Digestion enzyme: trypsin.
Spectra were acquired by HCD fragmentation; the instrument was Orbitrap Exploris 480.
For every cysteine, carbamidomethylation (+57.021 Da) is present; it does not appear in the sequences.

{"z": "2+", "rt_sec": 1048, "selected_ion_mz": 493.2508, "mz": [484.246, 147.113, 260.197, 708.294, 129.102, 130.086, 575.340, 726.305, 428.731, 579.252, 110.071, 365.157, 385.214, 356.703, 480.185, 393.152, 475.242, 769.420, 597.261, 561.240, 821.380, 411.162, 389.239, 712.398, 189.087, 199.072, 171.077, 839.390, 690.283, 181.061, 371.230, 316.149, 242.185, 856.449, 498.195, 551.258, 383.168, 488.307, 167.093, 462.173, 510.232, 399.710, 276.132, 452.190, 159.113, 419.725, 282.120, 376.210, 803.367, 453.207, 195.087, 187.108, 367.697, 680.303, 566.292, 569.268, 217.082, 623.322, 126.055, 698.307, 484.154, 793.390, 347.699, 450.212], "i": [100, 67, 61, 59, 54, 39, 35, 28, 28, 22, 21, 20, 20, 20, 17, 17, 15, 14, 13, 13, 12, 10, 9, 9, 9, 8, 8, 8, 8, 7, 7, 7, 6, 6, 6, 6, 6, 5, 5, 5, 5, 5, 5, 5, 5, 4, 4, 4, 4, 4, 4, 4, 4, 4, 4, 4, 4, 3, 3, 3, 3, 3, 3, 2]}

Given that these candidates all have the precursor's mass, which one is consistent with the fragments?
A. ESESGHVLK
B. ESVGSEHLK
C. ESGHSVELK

C
A count of matched b and y ions gives 9 for A, 10 for B and 17 for C.

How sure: 0.99
Fragment matches: 484.246 [parent-18^2]; 147.113 [y1]; 260.197 [y2]; 708.294 [b7-18]; 129.102 [y1-18]; 130.086 [y1-17]; 575.340 [y5]; 726.305 [b7]; 428.731 [y8^2]; 579.252 [b6-18]; 110.071 [imm(H)]; 385.214 [y7^2]; 356.703 [y6^2]; 480.185 [b5-18]; 393.152 [b4-18]; 769.420 [y7]; 597.261 [b6]; 821.380 [b8-18]; 411.162 [b4]; 389.239 [y3]; 712.398 [y6]; 189.087 [a2]; 199.072 [b2-18]; 839.390 [b8]; 371.230 [y3-18]; 316.149 [int SVE]; 242.185 [y2-18]; 856.449 [y8]; 498.195 [b5]; 383.168 [a4]; 488.307 [y4]; 167.093 [int GH-28]; 159.113 [int SV-28]; 419.725 [y8-18^2]; 282.120 [int SGH]; 376.210 [y7-18^2]; 453.207 [int HSVE]; 195.087 [int GH]; 187.108 [int SV]; 569.268 [a6]; 217.082 [b2]; 698.307 [a7]; 347.699 [y6-18^2]